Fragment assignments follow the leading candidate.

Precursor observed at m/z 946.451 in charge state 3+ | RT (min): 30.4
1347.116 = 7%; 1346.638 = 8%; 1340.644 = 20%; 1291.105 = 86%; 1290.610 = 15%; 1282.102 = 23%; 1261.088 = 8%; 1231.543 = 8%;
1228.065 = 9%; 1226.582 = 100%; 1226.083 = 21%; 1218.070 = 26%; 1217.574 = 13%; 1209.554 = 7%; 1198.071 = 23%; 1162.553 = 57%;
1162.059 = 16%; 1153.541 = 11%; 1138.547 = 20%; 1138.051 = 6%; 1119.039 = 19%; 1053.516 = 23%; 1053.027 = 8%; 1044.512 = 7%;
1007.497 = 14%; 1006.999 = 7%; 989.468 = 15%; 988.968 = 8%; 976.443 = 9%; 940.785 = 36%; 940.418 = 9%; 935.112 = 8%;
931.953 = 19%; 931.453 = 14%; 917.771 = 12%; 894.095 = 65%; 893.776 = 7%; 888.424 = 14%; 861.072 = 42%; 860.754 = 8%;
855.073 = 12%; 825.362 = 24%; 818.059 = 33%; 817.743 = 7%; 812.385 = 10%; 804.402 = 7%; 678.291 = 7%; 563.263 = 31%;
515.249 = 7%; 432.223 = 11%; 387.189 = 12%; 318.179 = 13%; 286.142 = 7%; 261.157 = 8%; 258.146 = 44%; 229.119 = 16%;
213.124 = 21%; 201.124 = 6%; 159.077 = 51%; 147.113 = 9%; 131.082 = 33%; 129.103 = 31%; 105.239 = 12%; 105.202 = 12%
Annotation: 147.113 = y1 +K, 261.157 = y2 +N, 131.082 = y2^2, 318.179 = y3 +G, 432.223 = y4 +N, 563.263 = y5 +M, 678.291 = y6 +D, 825.362 = y7 +F, 1231.543 = y10 +YKD, 931.453 = y15^2, 988.968 = y16^2 +D, 1053.027 = y17^2 +K, 1162.059 = y19^2 +SM, 1226.083 = y21^2 +GA, 1290.610 = y22^2 +E, 159.077 = b2 +SA, 258.146 = b3 +V, 387.189 = b4 +E, 515.249 = b6 +GA, 976.443 = b10, 1006.999 = b18^2, 1138.051 = b20^2 +FD, 129.103 = y1-H2O, 1044.512 = y17-NH3^2, 1153.541 = y19-NH3^2, 1217.574 = y21-NH3^2, 1282.102 = y22-NH3^2, 940.785 = precursor-NH3^3, 286.142 = VEG internal, 931.953 = y15^2 M+1, 989.468 = y16^2 M+1, 1007.497 = b18^2 M+1, 1218.070 = y21-NH3^2 M+1
Call: SAVEGASMKDLVFRDYKDFDMNGNK, 99%
Modified residues: none
Chemical formula: C122H189N33O41S2
Calculated monoisotopic mass: 2836.3160 Da
Backbone bonds with an ion: 15 of 24

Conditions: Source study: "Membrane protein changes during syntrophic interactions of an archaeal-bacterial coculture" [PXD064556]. The study covers Nitratidesulfovibrio vulgaris str. Hildenborough and Methanococcus maripaludis S2. Conditions of this sample: material: whole cells; medium: CCMA medium, anaerobic, 37 °C; time: stationary phase. Digestion of the proteins employed trypsin. Fragmentation: HCD; instrument: Orbitrap Exploris 480.